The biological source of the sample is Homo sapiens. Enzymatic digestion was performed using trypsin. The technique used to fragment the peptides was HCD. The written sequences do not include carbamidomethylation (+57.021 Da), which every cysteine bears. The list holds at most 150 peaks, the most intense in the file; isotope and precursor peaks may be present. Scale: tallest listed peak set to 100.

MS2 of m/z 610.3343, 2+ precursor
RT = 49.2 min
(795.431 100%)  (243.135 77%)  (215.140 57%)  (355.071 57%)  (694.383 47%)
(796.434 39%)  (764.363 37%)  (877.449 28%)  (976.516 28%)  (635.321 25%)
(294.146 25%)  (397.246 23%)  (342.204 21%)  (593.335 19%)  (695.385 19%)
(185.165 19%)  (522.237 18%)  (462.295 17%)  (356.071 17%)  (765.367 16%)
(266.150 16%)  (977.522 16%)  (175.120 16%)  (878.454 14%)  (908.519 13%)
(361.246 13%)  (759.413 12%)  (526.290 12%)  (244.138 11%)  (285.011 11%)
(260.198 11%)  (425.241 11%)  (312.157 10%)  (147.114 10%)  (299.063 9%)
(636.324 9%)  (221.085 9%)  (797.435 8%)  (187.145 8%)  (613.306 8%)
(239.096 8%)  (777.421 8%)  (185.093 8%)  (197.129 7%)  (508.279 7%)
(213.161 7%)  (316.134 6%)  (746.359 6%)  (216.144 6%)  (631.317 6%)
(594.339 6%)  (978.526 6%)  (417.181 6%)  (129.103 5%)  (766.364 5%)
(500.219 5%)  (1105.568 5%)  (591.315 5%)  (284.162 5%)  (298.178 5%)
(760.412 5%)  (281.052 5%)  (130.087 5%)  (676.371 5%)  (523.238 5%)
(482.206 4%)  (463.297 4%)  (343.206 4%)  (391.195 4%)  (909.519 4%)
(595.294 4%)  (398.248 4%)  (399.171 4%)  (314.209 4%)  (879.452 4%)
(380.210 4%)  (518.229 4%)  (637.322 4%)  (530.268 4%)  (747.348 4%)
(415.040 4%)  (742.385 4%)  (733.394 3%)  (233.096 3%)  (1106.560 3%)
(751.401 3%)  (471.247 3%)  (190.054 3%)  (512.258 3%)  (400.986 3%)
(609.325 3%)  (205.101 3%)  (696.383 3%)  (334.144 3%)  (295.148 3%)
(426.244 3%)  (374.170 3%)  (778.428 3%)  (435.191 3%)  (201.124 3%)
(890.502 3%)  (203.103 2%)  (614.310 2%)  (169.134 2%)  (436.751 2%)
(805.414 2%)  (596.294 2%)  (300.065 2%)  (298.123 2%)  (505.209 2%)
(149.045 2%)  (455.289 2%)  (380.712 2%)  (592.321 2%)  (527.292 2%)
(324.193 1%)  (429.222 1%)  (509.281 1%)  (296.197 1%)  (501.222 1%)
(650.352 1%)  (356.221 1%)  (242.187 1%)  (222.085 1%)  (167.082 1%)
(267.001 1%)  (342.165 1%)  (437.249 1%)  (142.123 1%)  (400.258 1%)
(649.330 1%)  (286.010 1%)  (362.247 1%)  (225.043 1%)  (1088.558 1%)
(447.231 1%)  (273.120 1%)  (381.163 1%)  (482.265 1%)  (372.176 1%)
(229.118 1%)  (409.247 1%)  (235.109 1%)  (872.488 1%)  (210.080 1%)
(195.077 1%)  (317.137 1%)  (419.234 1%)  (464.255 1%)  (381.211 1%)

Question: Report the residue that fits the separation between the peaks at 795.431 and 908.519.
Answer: Delta = 113.088; match: leucine or isoleucine (L/I) (residue mass 113.084).

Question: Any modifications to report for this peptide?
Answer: Yes, the peptide carries cyclisation to pyroglutamate on the N-terminus.

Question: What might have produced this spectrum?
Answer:
1) (pyro)-QTVITTMTTLK [very high, 99%]

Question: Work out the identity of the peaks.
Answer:
| m/z | ion |
|---|---|
| 129.103 | y1-H2O |
| 130.087 | y1-NH3 |
| 147.114 | y1 |
| 185.093 | a2 |
| 195.077 | b2-H2O |
| 242.187 | y2-H2O |
| 260.198 | y2 |
| 284.162 | a3 |
| 294.146 | b3-H2O |
| 295.148 | b3-H2O+i |
| 296.197 | int(TVI-H2O) |
| 312.157 | b3 |
| 314.209 | int(TVI) |
| 316.134 | int(TTM-H2O) |
| 317.137 | int(TTM-H2O)+i |
| 334.144 | int(TTM) |
| 361.246 | y3 |
| 362.247 | y3+i |
| 397.246 | a4 |
| 398.248 | a4+i |
| 425.241 | b4 |
| 426.244 | b4+i |
| 435.191 | int(TTMT) |
| 447.231 | int(ITTM) |
| 462.295 | y4 |
| 463.297 | y4+i |
| 508.279 | b5-H2O |
| 509.281 | b5-H2O+i |
| 526.290 | b5 |
| 527.292 | b5+i |
| 593.335 | y5 |
| 594.339 | y5+i |
| 676.371 | y6-H2O |
| 694.383 | y6 |
| 695.385 | y6+i |
| 696.383 | y6+2i |
| 777.421 | y7-H2O |
| 778.428 | y7-H2O+i |
| 795.431 | y7 |
| 796.434 | y7+i |
| 797.435 | y7+2i |
| 890.502 | y8-H2O |
| 908.519 | y8 |
| 909.519 | y8+i |

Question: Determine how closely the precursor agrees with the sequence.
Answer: Using the theoretical m/z of 610.3338, one obtains an error of +0.9 ppm.